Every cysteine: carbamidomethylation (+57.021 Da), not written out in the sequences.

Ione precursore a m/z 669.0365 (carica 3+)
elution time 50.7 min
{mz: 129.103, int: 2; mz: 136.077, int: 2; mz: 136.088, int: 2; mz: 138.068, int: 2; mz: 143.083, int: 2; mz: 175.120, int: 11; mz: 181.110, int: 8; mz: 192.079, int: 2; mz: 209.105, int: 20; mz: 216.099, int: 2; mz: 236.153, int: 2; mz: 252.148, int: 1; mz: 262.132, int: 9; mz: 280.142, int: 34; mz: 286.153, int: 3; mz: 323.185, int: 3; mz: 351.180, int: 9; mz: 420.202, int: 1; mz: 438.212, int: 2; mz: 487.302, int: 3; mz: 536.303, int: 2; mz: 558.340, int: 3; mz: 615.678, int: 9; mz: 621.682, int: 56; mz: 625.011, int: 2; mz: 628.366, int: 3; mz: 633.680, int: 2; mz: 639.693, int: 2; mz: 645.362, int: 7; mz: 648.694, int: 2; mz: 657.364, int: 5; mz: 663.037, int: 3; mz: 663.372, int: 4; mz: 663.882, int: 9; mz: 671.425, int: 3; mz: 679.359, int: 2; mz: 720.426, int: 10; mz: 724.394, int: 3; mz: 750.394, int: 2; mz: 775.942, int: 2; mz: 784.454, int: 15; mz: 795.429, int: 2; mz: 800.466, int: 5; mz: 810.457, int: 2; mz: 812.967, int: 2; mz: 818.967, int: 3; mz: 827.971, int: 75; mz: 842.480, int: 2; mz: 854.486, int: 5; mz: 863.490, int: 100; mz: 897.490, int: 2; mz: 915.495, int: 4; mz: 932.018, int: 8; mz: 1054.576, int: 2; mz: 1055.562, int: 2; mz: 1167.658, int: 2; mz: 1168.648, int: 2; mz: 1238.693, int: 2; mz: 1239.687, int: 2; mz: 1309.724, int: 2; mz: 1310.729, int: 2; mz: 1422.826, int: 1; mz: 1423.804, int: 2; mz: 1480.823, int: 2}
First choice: AAHASQLAALRDELAALQR (99%)
Formula: C85H145N29O27
Monoisotopic mass: 2004.0865 Da
Precursor mass error: +0.6 ppm
Backbone bonds with an ion: 16 of 18
Source protein: Kinesin-like protein (LOC113504608, A0A7E5WR31)
Location: 713-731
Organism: Trichoplusia ni
Precursor neutral mass: 2004.088 Da
Residues whose order the peaks leave open: A9-L10, L17-Q18
Annotation: 175.120 = y1, 487.302 = y4, 558.340 = y5, 671.425 = y6, 800.466 = y7, 915.495 = y8, 536.303 = y9 2+, 628.366 = y11 2+, 663.882 = y12 2+, 720.426 = y13 2+, 784.454 = y14 2+, 827.971 = y15 2+, 863.490 = y16 2+, 932.018 = y17 2+, 621.682 = y17 3+, 645.362 = y18 3+, 143.083 = b2, 280.142 = b3, 351.180 = b4, 438.212 = b5, 679.359 = b7, 750.394 = b8, 724.394 = b14 2+, 795.429 = b16 2+, 286.153 = y2-NH3, 897.490 = y8-H2O, 1054.576 = y9-NH3, 1167.658 = y10-NH3, 1238.693 = y11-NH3, 1309.724 = y12-NH3, 1422.826 = y13-NH3, 775.942 = y14-NH3 2+, 818.967 = y15-H2O 2+, 854.486 = y16-H2O 2+, 262.132 = b3-H2O, 420.202 = b5-H2O, 252.148 = a3, 323.185 = a4, 663.037 = parent-H2O 3+, 181.110 = int AH-CO, 209.105 = int AH, 216.099 = int SQ, 663.372 = parent-H2O 3+ M+1, 1239.687 = y11-NH3 M+1, 1310.729 = y12-NH3 M+1

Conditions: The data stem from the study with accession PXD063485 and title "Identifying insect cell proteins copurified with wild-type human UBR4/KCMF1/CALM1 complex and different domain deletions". Organism(s): Trichoplusia ni. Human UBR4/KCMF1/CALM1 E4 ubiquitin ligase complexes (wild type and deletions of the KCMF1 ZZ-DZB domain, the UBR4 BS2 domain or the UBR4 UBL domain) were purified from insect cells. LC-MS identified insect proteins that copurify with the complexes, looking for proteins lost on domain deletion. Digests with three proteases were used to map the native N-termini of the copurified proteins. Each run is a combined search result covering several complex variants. Sample conditions: strain: High Five cells; material: purified recombinant human UBR4/KCMF1/CALM1 complex with copurified insect proteins; extract: HisTrap affinity and size-exclusion purification. Proteolytic enzyme: trypsin. Spectra were acquired by HCD fragmentation; the instrument was Orbitrap Exploris 480.